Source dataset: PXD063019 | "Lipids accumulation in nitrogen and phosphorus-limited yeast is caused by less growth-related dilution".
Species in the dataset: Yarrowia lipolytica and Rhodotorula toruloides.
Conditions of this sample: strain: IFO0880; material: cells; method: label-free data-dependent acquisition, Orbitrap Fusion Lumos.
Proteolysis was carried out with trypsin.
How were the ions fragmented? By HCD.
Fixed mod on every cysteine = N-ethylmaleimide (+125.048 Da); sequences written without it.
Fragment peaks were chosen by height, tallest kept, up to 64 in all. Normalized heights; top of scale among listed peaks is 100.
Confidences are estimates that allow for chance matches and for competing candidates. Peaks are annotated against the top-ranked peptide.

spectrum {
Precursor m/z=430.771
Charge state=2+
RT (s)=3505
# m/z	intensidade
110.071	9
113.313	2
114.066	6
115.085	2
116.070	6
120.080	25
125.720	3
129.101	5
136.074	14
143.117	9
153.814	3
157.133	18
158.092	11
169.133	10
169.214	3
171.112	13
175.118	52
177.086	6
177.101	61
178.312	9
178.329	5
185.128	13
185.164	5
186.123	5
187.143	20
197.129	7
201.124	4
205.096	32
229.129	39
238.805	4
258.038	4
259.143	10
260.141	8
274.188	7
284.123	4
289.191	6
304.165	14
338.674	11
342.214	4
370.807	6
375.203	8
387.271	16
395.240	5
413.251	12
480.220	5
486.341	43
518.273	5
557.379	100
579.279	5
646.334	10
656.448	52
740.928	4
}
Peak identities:
120.080  imm(F)
143.117  internal VA-CO
158.092  y1-NH3+
171.112  internal VA
175.118  y1+
177.101  a2+
205.096  b2+
274.188  y2+
304.165  b3+
375.203  b4+
387.271  y3+
486.341  y4+
557.379  y5+
656.448  y6+
Top candidate: GFVAVIVR
Confidence in the match: 0.99
Modifications: none | Chemical formula: C41H69N11O9 | Calculated mass: 859.5280 Da | Backbone bonds with an ion: 6 of 7 | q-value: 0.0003